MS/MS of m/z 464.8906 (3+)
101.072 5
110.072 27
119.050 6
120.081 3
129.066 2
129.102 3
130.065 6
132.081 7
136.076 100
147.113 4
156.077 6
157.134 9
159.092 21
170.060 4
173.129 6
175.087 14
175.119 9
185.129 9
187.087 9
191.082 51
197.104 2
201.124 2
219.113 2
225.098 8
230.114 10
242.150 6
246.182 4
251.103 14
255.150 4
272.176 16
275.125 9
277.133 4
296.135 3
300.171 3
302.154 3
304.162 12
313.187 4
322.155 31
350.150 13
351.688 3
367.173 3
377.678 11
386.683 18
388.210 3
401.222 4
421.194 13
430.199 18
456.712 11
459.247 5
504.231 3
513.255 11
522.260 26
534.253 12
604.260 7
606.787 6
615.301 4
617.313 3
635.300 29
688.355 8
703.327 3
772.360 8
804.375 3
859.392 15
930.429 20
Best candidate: YWIASHTTEER [0.99]
Formula: C62H89N17O20
Backbone bonds with an ion: 9 of 10
Order taken from the database: T8-E9
Fragment ions:
imm. H	110.072
imm. Y	136.076
IA-CO internal	157.134
imm. W	159.092
y1	175.119
IA internal	185.129
SH-CO internal	197.104
SH internal	225.098
WI-CO internal	272.176
ASH internal	296.135
WI internal	300.171
y2	304.162
a2	322.155
b2	350.150
y6-H2O²⁺	377.678
y6²⁺	386.683
y7-H2O²⁺	421.194
y7²⁺	430.199
y8-H2O²⁺	456.712
y9-H2O²⁺	513.255
y9²⁺	522.260
y4	534.253
y10-NH3²⁺	606.787
y10²⁺	615.301
y5	635.300
y6	772.360
y7	859.392
y8	930.429

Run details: Organism: Homo sapiens. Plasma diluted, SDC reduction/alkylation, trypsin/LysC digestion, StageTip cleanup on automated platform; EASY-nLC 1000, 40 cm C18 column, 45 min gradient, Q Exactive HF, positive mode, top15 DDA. Sample details: material: blood plasma. The data were collected using HCD fragmentation.